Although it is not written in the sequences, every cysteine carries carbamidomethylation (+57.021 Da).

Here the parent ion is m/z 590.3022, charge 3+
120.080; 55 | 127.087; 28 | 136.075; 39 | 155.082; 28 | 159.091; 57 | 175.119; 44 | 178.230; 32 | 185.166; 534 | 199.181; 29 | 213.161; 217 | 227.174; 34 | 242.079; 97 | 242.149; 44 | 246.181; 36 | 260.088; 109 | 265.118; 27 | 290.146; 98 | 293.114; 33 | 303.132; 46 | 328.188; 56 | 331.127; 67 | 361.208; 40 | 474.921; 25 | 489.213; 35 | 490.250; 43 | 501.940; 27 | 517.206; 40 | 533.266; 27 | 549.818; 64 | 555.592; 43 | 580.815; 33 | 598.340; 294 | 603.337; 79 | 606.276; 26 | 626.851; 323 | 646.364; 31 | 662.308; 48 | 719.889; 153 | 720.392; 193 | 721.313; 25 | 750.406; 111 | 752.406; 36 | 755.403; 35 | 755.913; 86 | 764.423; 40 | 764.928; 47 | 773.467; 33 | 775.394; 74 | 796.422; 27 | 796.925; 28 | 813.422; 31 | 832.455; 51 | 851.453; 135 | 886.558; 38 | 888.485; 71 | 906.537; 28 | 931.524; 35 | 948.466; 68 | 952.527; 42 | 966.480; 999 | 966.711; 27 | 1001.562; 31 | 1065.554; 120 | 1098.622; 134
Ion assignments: 175.119 = y1+, 290.146 = y2+, 533.266 = y4+, 662.308 = y5+, 775.394 = y6+, 888.485 = y7+, 1001.562 = y8+, 1098.622 = y9+, 549.818 = y9++, 598.340 = y10++, 626.851 = y11++, 719.889 = y12++, 755.403 = y13++, 260.088 = b3+, 331.127 = b4+, 517.206 = b5+, 242.079 = b3-H2O+, 303.132 = a4+, 489.213 = a5+, 159.091 = Imm-W, 720.392 = y12++ M+1
First choice: GSDAWGPPLLLEKDDR
Confidence: 0.99
PTMs: none
Chemical formula: C78H121N21O26
Theoretical neutral mass: 1767.8792 Da
Precursor error: +3.2 ppm
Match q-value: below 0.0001
Order not fixed by the main ion series: G1-D3, K13-D14
Further peaks fit a co-eluting peptide: LVDTFLEDVK, 2+, precursor 589.82. Ions: 213.161 = b2+, 246.181 = y2+, 328.188 = b3+, 361.208 = y3+, 490.250 = y4+, 603.337 = y5+, 750.406 = y6+, 851.453 = y7+, 966.480 = y8+, 1065.554 = y9+

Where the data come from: Digestion was done with trypsin. Spectra from Orbitrap Fusion Lumos, fragmentation method HCD.